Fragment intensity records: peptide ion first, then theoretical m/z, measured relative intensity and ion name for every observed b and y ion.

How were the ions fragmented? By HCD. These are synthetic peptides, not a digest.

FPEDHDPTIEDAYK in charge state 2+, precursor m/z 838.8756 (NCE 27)
	(147.113 18) = y1
	(245.128 12) = b2
	(310.176 24) = y2
	(381.213 25) = y3
	(489.198 23) = b4
	(496.240 12) = y4
	(594.780 8) = y10^2+
	(625.283 15) = y5
	(626.257 14) = b5
	(648.773 24) = b11^2+
	(652.294 19) = y11^2+
	(684.291 12) = b12^2+
	(716.815 18) = y12^2+
	(741.284 68) = b6
	(765.341 100) = y13^2+
	(765.823 15) = b13^2+
	(936.467 79) = y8
	(1051.494 24) = y9
	(1052.468 11) = b9
	(1181.511 8) = b10
	(1188.553 31) = y10
	(1296.538 22) = b11
	(1303.580 10) = y11
	(1367.575 25) = b12
	(1530.638 21) = b13

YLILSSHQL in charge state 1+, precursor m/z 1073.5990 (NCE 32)
	(260.160 13) = y2
	(277.155 78) = b2
	(390.239 54) = b3
	(397.219 100) = y3
	(484.251 42) = y4
	(571.283 73) = y5
	(684.367 53) = y6
	(814.446 57) = b7
	(942.504 71) = b8

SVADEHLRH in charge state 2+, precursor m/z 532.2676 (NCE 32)
	(156.077 27) = y1
	(187.108 35) = b2
	(258.145 13) = b3
	(312.178 11) = y2
	(346.185 12) = y5^2+
	(373.172 55) = b4
	(403.699 15) = y6^2+
	(425.262 22) = y3
	(439.217 68) = y7^2+
	(488.752 12) = y8^2+
	(562.321 19) = y4
	(639.273 12) = b6
	(877.427 100) = y7
	(908.458 13) = b8

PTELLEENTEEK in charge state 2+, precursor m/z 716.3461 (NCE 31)
	(147.113 28) = y1
	(199.108 60) = b2
	(276.155 24) = y2
	(328.150 73) = b3
	(405.198 6) = y3
	(441.234 56) = b4
	(506.246 20) = y4
	(554.318 8) = b5
	(620.289 25) = y5
	(749.331 45) = y6
	(878.374 69) = y7
	(991.458 100) = y8
	(1104.542 59) = y9
	(1233.584 51) = y10
	(1334.632 43) = y11

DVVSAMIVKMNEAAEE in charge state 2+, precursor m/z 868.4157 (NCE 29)
	(148.060 70) = y1
	(215.103 100) = b2
	(277.103 36) = y2
	(314.171 61) = b3
	(401.203 21) = b4
	(419.177 12) = y4
	(472.240 33) = b5
	(603.281 85) = b6
	(659.331 24) = b12^2+
	(716.365 64) = b7
	(815.433 36) = b8
	(921.398 52) = y8
	(1020.467 42) = y9
	(1074.569 12) = b10
	(1133.551 30) = y10
	(1188.612 12) = b11
	(1264.591 24) = y11

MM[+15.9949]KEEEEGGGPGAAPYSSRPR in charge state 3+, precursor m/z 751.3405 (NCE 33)
	(175.119 4) = y1
	(272.172 10) = y2
	(279.083 18) = b2
	(407.178 4) = b3
	(431.730 23) = y7^2+
	(467.249 5) = y8^2+
	(536.221 5) = b4
	(579.804 10) = y11^2+
	(608.315 5) = y12^2+
	(636.826 8) = y13^2+
	(665.337 44) = y14^2+
	(729.858 45) = y15^2+
	(794.379 44) = y16^2+
	(858.900 80) = y17^2+
	(862.453 21) = y7
	(923.422 100) = y18^2+
	(987.469 72) = y19^2+
	(1060.987 5) = y20^2+

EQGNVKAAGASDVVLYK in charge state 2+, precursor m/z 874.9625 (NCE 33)
	(147.113 38) = y1
	(258.108 22) = b2
	(310.176 100) = y2
	(423.260 73) = y3
	(429.173 17) = b4
	(522.329 25) = y4
	(528.241 24) = b5
	(564.768 70) = b12^2+
	(611.346 8) = y12^2+
	(614.302 30) = b13^2+
	(621.397 17) = y5
	(656.336 9) = b6
	(663.836 12) = b14^2+
	(727.373 20) = b7
	(736.424 3) = y6
	(746.412 17) = y15^2+
	(798.410 13) = b8
	(810.441 3) = y16^2+
	(823.456 9) = y7
	(894.493 7) = y8
	(951.515 33) = y9
	(1022.552 39) = y10
	(1093.589 63) = y11
	(1128.528 38) = b12
	(1221.684 42) = y12
	(1227.596 26) = b13
	(1320.752 3) = y13
	(1326.665 19) = b14
	(1439.749 3) = b15
	(1491.817 3) = y15

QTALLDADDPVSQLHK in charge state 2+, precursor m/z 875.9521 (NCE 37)
	(147.113 15) = y1
	(230.114 73) = b2
	(284.172 55) = y2
	(301.151 48) = b3
	(397.256 18) = y3
	(414.235 16) = b4
	(525.314 27) = y4
	(527.319 2) = b5
	(612.346 43) = y5
	(808.468 100) = y7
	(923.495 18) = y8
	(1038.521 10) = y9
	(1109.559 17) = y10
	(1224.585 26) = y11
	(1337.670 18) = y12
	(1450.754 4) = y13
	(1521.791 3) = y14

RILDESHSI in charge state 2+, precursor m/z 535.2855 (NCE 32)
	(110.071 91) = immonium H
	(132.102 4) = y1
	(219.134 18) = y2
	(270.192 2) = b2
	(356.193 8) = y3
	(383.277 3) = b3
	(426.222 57) = b7^2+
	(443.225 5) = y4
	(469.738 69) = b8^2+
	(498.303 39) = b4
	(572.267 4) = y5
	(627.346 32) = b5
	(714.378 100) = b6
	(800.378 2) = y7
	(851.437 17) = b7
	(938.469 1) = b8

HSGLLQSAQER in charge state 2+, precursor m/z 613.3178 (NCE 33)
	(175.119 26) = y1
	(225.098 70) = b2
	(282.120 11) = b3
	(304.162 4) = y2
	(395.204 17) = b4
	(432.220 3) = y3
	(503.257 7) = y4
	(508.288 11) = b5
	(590.289 24) = y5
	(636.346 7) = b6
	(718.348 31) = y6
	(723.378 1) = b7
	(794.416 4) = b8
	(831.432 40) = y7
	(922.474 2) = b9
	(944.516 15) = y8
	(1001.537 89) = y9
	(1051.517 3) = b10
	(1088.569 100) = y10

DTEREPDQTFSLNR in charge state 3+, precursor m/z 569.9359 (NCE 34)
	(175.119 68) = y1
	(217.082 26) = b2
	(289.162 12) = y2
	(316.138 3) = b5^2+
	(318.677 8) = y5^2+
	(364.664 3) = b6^2+
	(402.246 25) = y3
	(422.178 5) = b7^2+
	(486.207 3) = b8^2+
	(489.278 100) = y4
	(502.226 10) = b4
	(536.731 5) = b9^2+
	(631.268 24) = b5
	(636.346 72) = y5
	(728.321 6) = b6
	(737.394 38) = y6
	(746.363 14) = y12^2+
	(843.348 28) = b7
	(865.453 6) = y7
	(971.406 12) = b8
	(1072.454 4) = b9

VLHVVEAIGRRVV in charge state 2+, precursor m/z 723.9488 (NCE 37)
	(213.160 4) = b2
	(350.219 100) = b3
	(373.256 7) = y3
	(385.753 5) = y7^2+
	(449.287 23) = b4
	(499.809 4) = y9^2+
	(548.355 5) = b5
	(549.343 6) = y10^2+
	(615.875 13) = b11^2+
	(617.873 38) = y11^2+
	(665.409 6) = b12^2+
	(674.415 95) = y12^2+
	(677.398 7) = b6
	(699.462 4) = y6
	(770.500 16) = y7
	(899.542 14) = y8
	(998.611 20) = y9
	(1097.679 15) = y10
	(1234.738 4) = y11

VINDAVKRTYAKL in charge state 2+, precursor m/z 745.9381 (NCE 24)
	(213.160 9) = b2
	(260.197 11) = y2
	(327.203 6) = b3
	(331.234 5) = y3
	(442.230 10) = b4
	(494.297 2) = y4
	(513.267 4) = b5
	(525.327 7) = y9^2+
	(582.840 2) = y10^2+
	(595.345 1) = y5
	(612.335 3) = b6
	(616.343 5) = b11^2+
	(639.862 23) = y11^2+
	(680.391 100) = b12^2+
	(696.404 7) = y12^2+
	(751.446 7) = y6
	(879.541 7) = y7
	(896.531 2) = b8
	(978.609 4) = y8
	(997.579 1) = b9
	(1049.647 7) = y9
	(1160.642 4) = b10
	(1164.674 3) = y10
	(1231.679 8) = b11
	(1278.716 6) = y11

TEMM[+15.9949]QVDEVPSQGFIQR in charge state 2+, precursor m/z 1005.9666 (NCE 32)
	(175.119 5) = y1
	(231.098 9) = b2
	(303.178 6) = y2
	(362.138 6) = b3
	(416.262 4) = y3
	(509.173 7) = b4
	(563.330 2) = y4
	(620.352 8) = y5
	(637.232 6) = b5
	(736.300 4) = b6
	(748.410 2) = y6
	(835.442 3) = y7
	(851.327 2) = b7
	(932.495 100) = y8
	(980.370 4) = b8
	(1031.563 13) = y9
	(1079.438 2) = b9
	(1160.606 9) = y10
	(1275.633 25) = y11
	(1374.701 8) = y12
	(1502.760 4) = y13